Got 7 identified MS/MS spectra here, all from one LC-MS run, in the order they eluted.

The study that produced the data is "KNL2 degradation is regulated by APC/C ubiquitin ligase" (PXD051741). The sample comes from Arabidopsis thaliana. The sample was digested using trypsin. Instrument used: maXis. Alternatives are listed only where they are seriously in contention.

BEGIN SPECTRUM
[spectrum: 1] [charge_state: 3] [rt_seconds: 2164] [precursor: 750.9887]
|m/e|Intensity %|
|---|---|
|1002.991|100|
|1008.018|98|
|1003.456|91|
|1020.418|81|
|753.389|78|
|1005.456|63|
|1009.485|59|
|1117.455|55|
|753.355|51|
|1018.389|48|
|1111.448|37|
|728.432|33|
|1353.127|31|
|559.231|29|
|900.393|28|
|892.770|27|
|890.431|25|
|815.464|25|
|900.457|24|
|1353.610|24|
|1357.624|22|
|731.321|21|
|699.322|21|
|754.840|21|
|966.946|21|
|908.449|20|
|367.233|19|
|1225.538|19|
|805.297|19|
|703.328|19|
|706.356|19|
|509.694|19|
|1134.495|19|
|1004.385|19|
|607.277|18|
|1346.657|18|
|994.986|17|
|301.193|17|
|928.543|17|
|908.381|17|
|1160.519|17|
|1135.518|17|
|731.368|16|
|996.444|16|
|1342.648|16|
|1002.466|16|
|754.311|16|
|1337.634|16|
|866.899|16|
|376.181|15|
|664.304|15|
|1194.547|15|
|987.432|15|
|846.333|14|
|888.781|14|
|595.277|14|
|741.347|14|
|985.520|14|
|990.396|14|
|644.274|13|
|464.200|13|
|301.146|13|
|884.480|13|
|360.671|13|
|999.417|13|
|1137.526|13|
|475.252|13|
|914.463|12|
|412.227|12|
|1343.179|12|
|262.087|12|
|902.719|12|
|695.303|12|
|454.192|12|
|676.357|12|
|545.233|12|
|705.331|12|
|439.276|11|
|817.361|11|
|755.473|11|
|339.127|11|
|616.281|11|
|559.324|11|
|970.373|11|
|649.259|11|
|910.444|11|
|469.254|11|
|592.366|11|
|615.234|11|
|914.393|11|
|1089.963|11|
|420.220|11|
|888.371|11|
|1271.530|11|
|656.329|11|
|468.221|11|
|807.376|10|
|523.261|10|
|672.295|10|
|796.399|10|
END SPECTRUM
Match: GDVERDGC[Carbamidomethyl]EVINNEDSEWK, probability 90%
Error: -2.3 ppm
Peak labels: 664.304 y_5; 454.192 y_7++; 1134.495 y_9; 672.295 b_6; 1018.389 b_9; 509.694 b_9++; 1117.455 b_10; 559.231 b_10++; 1004.385 y_8-NH3; 990.396 a_9

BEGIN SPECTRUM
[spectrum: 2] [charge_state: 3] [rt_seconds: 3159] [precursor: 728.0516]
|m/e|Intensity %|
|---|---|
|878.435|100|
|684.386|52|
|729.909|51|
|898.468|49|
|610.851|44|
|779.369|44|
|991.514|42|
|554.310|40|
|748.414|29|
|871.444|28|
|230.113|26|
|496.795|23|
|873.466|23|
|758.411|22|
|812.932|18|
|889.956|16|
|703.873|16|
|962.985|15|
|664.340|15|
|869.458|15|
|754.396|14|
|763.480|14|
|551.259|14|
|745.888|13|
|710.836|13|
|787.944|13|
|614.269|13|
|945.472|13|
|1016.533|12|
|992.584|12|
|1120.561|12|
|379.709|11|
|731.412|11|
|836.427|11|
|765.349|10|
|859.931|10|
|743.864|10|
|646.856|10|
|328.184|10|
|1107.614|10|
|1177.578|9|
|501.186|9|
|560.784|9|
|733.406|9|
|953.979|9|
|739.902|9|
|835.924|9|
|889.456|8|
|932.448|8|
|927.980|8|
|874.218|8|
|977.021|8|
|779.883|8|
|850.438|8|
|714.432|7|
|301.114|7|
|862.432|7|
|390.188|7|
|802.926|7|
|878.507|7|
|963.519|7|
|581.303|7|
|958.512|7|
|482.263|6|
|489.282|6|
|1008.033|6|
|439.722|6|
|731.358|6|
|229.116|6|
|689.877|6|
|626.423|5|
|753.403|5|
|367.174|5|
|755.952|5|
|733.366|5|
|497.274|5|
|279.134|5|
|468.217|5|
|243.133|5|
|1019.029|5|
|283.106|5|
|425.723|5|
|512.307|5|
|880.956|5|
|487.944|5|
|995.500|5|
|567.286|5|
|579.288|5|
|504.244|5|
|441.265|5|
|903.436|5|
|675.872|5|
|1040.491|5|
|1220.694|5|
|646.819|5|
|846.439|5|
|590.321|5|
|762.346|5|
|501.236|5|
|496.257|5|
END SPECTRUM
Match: DIVLALATNRPGDLDSAVADR, probability 90%
Error: -2.7 ppm
Peak labels: 367.174 y_7++; 846.439 y_8; 743.864 y_14++; 779.369 y_15++; 835.924 y_16++; 871.444 y_17++; 927.980 y_18++; 229.116 b_2; 328.184 b_3; 441.265 b_4; 512.307 b_5; 501.236 y_10-NH3++; 862.432 y_17-H2O++; 995.500 b_20-H2O++; 836.427 y_16++ isotope

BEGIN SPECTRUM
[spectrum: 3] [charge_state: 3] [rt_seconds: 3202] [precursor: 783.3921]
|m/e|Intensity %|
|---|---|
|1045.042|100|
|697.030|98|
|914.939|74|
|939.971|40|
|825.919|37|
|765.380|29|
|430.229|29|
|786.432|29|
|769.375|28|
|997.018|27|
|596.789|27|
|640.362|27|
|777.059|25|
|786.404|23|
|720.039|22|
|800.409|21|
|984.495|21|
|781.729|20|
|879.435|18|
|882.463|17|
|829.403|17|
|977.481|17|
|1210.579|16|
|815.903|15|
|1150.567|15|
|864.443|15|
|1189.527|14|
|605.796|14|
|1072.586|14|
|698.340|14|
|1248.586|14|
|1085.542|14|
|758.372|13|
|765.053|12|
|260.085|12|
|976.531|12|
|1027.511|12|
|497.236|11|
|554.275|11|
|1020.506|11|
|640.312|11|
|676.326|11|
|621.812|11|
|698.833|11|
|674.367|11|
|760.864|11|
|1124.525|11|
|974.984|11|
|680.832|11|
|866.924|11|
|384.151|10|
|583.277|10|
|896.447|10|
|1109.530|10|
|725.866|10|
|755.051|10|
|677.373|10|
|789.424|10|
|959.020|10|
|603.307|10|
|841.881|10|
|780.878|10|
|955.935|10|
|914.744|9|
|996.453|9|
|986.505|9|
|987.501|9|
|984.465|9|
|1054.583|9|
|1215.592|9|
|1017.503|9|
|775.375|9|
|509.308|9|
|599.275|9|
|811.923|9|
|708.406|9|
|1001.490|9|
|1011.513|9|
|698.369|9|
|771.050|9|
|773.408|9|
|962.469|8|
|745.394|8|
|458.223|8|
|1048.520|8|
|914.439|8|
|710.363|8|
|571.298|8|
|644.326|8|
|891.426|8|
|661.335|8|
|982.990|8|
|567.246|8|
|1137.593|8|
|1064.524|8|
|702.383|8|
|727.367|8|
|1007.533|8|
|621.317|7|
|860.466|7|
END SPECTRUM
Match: DGSPLDLLSVHETSQEPLPEGK, probability 99%
Error: +0.1 ppm
Peak labels: 430.229 y_4; 640.362 y_6; 984.495 y_9; 1085.542 y_10; 676.326 y_12++; 725.866 y_13++; 769.375 y_14++; 825.919 y_15++; 882.463 y_16++; 939.971 y_17++; 1045.042 y_19++; 697.030 y_19+++; 260.085 b_3; 698.340 b_7; 599.275 y_11-NH3++; 760.864 y_14-NH3++; 987.501 y_18-H2O++; 567.246 b_6-H2O

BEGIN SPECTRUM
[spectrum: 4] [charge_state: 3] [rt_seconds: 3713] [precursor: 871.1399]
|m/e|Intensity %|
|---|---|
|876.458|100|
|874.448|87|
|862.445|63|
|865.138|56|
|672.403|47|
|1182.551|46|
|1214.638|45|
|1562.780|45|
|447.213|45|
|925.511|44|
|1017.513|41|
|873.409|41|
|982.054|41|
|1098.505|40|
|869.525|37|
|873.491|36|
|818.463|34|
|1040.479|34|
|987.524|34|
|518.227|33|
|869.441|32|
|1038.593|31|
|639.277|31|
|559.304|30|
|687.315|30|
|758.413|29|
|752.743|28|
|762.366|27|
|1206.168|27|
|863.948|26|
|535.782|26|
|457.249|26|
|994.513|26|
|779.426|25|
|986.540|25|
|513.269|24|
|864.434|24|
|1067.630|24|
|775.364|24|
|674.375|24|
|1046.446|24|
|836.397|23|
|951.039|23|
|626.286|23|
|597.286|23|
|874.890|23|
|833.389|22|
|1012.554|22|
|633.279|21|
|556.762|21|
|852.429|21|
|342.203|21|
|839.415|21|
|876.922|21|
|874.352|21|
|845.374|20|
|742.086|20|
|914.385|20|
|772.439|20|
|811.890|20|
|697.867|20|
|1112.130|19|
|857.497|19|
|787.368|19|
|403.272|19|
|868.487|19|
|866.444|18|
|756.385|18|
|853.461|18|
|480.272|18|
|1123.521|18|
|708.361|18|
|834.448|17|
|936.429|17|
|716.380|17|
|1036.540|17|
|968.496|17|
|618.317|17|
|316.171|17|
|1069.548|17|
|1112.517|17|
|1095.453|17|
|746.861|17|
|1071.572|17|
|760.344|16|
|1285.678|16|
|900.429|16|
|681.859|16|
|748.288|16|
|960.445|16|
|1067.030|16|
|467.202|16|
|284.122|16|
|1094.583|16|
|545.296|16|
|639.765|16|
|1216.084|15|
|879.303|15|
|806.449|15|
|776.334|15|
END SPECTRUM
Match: EATSFLLDVLKPNLPEHAFLQTK, probability 90%
Error: -3.0 ppm
Peak labels: 535.782 y_9++; 697.867 y_12++; 818.463 y_14++; 925.511 y_16++; 982.054 y_17++; 1038.593 y_18++; 1112.130 y_19++; 1206.168 y_21++; 284.122 b_3-H2O; 518.227 b_5-H2O; 1071.572 b_10-H2O; 865.138 parent-H2O+++

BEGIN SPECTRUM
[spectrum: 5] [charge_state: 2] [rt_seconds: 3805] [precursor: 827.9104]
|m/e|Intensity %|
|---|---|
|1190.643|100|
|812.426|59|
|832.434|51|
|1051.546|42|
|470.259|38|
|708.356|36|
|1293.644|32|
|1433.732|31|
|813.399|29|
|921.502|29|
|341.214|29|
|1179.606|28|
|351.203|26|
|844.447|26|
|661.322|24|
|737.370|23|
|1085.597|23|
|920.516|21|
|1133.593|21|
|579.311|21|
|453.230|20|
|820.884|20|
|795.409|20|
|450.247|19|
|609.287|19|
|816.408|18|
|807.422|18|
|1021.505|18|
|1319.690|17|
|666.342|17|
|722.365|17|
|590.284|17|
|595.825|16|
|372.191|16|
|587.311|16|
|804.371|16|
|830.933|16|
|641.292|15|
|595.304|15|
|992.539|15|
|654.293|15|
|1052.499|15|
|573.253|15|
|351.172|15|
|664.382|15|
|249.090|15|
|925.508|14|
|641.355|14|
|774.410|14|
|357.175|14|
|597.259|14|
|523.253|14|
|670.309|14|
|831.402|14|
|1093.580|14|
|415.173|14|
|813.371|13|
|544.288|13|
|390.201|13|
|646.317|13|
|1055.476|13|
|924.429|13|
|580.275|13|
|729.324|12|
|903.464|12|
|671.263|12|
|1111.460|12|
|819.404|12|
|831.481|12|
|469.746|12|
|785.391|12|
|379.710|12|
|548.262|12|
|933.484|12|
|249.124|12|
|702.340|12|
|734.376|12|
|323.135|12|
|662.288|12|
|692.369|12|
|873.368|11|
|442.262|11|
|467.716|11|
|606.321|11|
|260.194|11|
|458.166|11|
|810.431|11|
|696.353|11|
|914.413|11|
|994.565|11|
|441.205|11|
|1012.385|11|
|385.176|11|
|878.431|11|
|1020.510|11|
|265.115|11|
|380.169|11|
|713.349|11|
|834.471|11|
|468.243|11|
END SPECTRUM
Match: M[Oxidation]TLNQMLVELDGFK, probability 90%
Error: -2.6 ppm
Peak labels: 351.203 y_3; 579.311 y_5; 708.356 y_6; 807.422 y_7; 920.516 y_8; 1051.546 y_9; 1179.606 y_10; 1293.644 y_11; 249.090 b_2; 819.404 parent-NH3++

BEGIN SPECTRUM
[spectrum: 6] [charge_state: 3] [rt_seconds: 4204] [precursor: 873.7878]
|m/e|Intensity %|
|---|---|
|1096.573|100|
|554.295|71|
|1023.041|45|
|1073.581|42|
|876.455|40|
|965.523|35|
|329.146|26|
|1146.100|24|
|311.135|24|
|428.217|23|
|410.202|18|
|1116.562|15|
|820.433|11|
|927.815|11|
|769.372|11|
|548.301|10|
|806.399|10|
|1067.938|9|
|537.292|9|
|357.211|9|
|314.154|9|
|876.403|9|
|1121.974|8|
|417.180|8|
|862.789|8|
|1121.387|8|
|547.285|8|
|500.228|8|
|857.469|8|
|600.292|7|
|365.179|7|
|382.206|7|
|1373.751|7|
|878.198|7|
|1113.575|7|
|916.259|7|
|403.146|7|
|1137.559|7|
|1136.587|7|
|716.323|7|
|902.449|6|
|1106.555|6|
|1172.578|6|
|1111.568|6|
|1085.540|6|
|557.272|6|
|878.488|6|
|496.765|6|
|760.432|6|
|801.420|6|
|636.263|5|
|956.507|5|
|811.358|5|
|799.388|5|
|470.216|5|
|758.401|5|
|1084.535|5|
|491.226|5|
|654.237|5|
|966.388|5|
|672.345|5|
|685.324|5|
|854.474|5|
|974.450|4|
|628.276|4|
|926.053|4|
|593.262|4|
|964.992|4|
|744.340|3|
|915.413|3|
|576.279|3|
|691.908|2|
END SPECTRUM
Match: EAQVFDPFSILGLEPGVTDSEIKK, probability 90%
Error: -2.4 ppm
Peak labels: 820.433 y_7; 1073.581 y_10; 537.292 y_10++; 965.523 y_18++; 1023.041 y_19++; 1096.573 y_20++; 1146.100 y_21++; 329.146 b_3; 428.217 b_4; 956.507 y_18-H2O++; 311.135 b_3-H2O; 410.202 b_4-H2O; 557.272 b_5-H2O

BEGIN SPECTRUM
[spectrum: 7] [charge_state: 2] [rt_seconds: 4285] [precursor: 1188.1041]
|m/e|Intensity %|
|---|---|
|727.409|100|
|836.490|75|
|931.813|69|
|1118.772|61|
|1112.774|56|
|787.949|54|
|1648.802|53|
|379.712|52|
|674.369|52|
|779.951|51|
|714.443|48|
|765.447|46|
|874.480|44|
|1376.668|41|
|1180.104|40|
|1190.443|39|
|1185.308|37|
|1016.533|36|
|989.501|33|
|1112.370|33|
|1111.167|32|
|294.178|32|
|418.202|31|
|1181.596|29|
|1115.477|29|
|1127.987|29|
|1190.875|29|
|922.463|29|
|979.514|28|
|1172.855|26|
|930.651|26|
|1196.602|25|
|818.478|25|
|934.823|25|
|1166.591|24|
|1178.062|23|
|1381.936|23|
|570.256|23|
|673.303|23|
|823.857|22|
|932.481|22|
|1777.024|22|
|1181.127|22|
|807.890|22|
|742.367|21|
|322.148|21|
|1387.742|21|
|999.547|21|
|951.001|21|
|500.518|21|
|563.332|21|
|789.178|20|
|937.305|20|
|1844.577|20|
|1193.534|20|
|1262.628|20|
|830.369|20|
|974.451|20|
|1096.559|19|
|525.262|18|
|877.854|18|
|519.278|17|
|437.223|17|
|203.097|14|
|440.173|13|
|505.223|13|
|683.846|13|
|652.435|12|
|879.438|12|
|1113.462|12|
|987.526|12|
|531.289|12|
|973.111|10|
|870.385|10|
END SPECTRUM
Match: NPIVLDLAYNC[Carbamidomethyl]IDFPVIENR, probability 90%
Error: -2.3 ppm
Peak labels: 418.202 y_3; 531.289 y_4; 727.409 y_6; 874.480 y_7; 989.501 y_8; 1262.628 y_10; 1376.668 y_11; 765.447 b_7; 836.490 b_8; 999.547 b_9; 1648.802 b_14; 818.478 b_8-H2O; 1096.559 b_10-NH3